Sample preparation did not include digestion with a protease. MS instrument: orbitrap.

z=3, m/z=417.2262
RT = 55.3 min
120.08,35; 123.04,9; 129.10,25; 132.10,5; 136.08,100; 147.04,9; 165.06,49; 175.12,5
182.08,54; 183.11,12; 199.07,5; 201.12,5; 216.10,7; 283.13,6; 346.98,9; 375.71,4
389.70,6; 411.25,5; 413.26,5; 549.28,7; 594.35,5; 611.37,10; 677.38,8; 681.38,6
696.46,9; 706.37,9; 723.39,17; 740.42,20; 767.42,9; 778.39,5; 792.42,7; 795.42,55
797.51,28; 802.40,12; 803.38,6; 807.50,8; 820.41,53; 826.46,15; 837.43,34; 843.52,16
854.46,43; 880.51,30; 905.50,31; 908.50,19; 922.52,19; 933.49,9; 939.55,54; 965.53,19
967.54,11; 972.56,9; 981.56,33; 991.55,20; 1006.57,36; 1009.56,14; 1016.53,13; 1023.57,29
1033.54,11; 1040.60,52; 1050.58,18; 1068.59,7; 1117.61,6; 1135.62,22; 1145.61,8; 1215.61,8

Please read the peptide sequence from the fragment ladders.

Precursor (3+) at m/z 417.2262: neutral mass 1248.657 Da.

y series, read from the C-terminus, starting from water plus a proton (19.018):
y1 182.08: +163.06 = Y
y2 283.13: +101.05 = T
y? 1006.57: +723.44 = a gap of unknown composition
y? 1135.62: +129.05 = E
Step from the final y ion to the whole peptide (MH+): 114.04 = N

b series from the N-terminal end, starting value H+ (1.007):
b? 740.42: +739.41 = a gap of unknown composition
b? 854.46: +114.04 = N
b? 967.54: +113.08 = L/I
b? 1068.59: +101.05 = T
How far from the last b ion to MH+ minus water? 163.06 = Y

Across the two ladders, b 740.42 to the complement of y 1006.57: 496.32 = a gap of unknown composition

Partial sequence: NE[496.32]NLTY. Any L could be I.

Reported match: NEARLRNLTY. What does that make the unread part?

- ARLR: calculated 496.323, observed 496.32
Total: 1248.657 Da calculated, 1248.657 Da from the precursor.

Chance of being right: 98%
Interpreted peaks: immonium Y = 136.08, y_1 = 182.08, a_2 = 216.10, y_2 = 283.13, b_6-NH3 = 723.39, b_6 = 740.42, a_7 = 826.46, b_7-NH3 = 837.43, b_7 = 854.46, a_8 = 939.55, b_8 = 967.54, y_8 = 1006.57, a_9 = 1040.60, b_9-H2O = 1050.58, b_9 = 1068.59, y_9-H2O = 1117.61, y_9 = 1135.62